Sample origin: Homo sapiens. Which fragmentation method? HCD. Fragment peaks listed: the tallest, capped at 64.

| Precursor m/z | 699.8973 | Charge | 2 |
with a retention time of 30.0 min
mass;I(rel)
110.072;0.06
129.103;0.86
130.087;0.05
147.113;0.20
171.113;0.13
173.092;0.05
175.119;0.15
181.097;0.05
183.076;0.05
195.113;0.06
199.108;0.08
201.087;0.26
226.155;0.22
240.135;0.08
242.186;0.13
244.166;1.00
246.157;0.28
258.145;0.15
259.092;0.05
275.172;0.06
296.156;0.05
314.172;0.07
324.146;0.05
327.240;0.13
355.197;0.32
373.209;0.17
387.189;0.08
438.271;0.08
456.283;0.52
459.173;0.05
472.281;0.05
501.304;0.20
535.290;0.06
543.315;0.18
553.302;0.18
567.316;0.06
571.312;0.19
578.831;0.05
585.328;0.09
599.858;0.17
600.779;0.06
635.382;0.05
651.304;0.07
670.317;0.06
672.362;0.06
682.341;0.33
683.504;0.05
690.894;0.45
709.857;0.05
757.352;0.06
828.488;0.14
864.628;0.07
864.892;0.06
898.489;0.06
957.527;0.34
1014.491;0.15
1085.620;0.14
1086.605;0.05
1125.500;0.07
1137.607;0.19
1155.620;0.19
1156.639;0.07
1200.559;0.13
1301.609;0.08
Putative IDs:
1) EAIKEEVVKEPK (confidence 99%)
Mods: none
Molecular formula: C62H107N15O21
Theoretical neutral mass: 1397.7766 Da
Explained intensity: 74%
From protein: Cell cycle and apoptosis regulator protein 2 (CCAR2, Q8N163)
Residues: 588-599
Species: Homo sapiens
Neutral mass: 1397.780 Da
Residues the ladder does not order: E6-V8
Peak annotations: 129.10 -> y1-H2O; 130.09 -> y1-NH3; 147.11 -> y1; 173.09 -> a2; 183.08 -> b2-H2O; 201.09 -> b2; 226.16 -> y2-H2O; 240.14 -> internal KE-H2O; 242.19 -> internal IK; 244.17 -> y2; 258.15 -> internal KE; 259.09 -> internal EE; 314.17 -> b3; 327.24 -> internal VVK; 355.20 -> y3-H2O; 373.21 -> y3; 387.19 -> internal KEE; 456.28 -> internal EVVK; 501.30 -> y4; 543.32 -> y9^2; 553.30 -> b5-H2O; 571.31 -> b5; 599.86 -> y10^2; 635.38 -> y11^2; 682.34 -> b6-H2O; 690.89 -> precursor-H2O^2; 828.49 -> y7; 898.49 -> b8; 957.53 -> y8; 1085.62 -> y9; 1137.61 -> b10-H2O; 1155.62 -> b10